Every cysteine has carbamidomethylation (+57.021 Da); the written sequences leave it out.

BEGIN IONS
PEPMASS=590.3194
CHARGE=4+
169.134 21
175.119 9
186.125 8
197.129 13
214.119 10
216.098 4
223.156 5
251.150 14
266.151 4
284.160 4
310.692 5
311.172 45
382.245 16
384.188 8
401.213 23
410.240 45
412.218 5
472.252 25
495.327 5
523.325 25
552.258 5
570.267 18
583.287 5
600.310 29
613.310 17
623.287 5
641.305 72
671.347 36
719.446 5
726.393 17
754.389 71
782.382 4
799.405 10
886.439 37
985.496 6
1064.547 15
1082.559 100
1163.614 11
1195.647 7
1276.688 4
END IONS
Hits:
1) HLGFDAIPVNVIPVSQAQAPER (0.99)
Modifications: none | Error: -0.3 ppm | Explained intensity: 96% | Backbone bonds with an ion: 15 of 21 | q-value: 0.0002 | Source protein: 40S ribosomal protein S17 (BJF96_g8573, A0A2J8BTM0) | Location: 114-135 | Neutral mass: 2357.248 Da | Residues the ladder does not order: H1-L2, G3-D5, P8-N10, P20-E21
What each peak is: internal PV-CO 169.134, y1 175.119, internal VN-CO 186.125, internal PV 197.129, internal VN 214.119, internal SQ 216.098, a2 223.156, b2 251.150, internal PVS-H2O 266.151, internal PVS 284.160, internal PVN 311.172, y3-NH3 384.188, y3 401.213, internal PVNV 410.240, internal PVSQ 412.218, y4 472.252, internal PVNVI 523.325, b5-H2O 552.258, b5 570.267, y5-NH3 583.287, y5 600.310, a6 613.310, b6-H2O 623.287, b6 641.305, y6 671.347, a7 726.393, b7 754.389, y7-NH3 782.382, y7 799.405, y8 886.439, y9 985.496, b10 1064.547, y10 1082.559, b11 1163.614, y11 1195.647

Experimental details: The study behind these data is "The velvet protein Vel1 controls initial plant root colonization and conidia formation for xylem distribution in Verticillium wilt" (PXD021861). Sample source (organism): Verticillium dahliae JR2. Sample details: strain: JR2; material: mycelium; medium: potato dextrose medium; time: 72 h growth; extract: GFP-Trap affinity pull-down. Digest: trypsin. Tandem mass spectra were obtained on Q Exactive HF. Processing: isotope clusters collapsed and converted to charge 1; other peaks left as measured.